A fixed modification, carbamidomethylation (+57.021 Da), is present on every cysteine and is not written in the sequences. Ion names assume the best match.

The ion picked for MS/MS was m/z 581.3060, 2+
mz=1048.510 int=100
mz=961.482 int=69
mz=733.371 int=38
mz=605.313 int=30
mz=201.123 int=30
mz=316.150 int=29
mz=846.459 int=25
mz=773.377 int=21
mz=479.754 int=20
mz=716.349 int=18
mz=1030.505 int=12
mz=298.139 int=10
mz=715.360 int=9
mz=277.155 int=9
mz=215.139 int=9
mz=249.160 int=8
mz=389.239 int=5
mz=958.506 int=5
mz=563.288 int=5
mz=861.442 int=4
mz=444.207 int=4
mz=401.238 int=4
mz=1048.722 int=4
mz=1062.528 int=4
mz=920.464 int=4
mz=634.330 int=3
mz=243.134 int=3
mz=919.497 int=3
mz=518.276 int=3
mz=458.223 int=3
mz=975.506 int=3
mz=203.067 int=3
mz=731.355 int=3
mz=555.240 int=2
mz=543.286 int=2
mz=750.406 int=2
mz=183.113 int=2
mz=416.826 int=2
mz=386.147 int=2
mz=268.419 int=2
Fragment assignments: 389.24 -> y3 +LEK | 518.28 -> y4 +Q[+0.9840] | 605.31 -> y5 +S | 733.37 -> y6 +Q | 846.46 -> y7 +I | 961.48 -> y8 +D | 1048.51 -> y9 +S | 201.12 -> b2 +IS | 316.15 -> b3 +D | 715.36 -> y6-H2O | 716.35 -> y6-NH3 | 1030.51 -> y9-H2O | 183.11 -> b2-H2O | 298.14 -> b3-H2O | 203.07 -> int SD | 215.14 -> int Q[+0.9840]L-CO | 243.13 -> int Q[+0.9840]L | 444.21 -> int SDIQ | 458.22 -> int IQSQ[+0.9840]
Candidate peptides: {"ISDIQSQ[+0.9840]LEK": 0.99}
Elemental formula: C49H84N12O20
Mass error: +4.3 ppm
Matched intensity: 78%
Species: Homo sapiens

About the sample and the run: Origin (species): Homo sapiens. Experimental condition: run type: fraction series; material: cell lysate tryptic digest; method: 2D SCX-RP UHPLC-MS/MS, long gradients; fraction: SCX 10 mM salt step. Cleaved with trypsin. Fragmentation = HCD.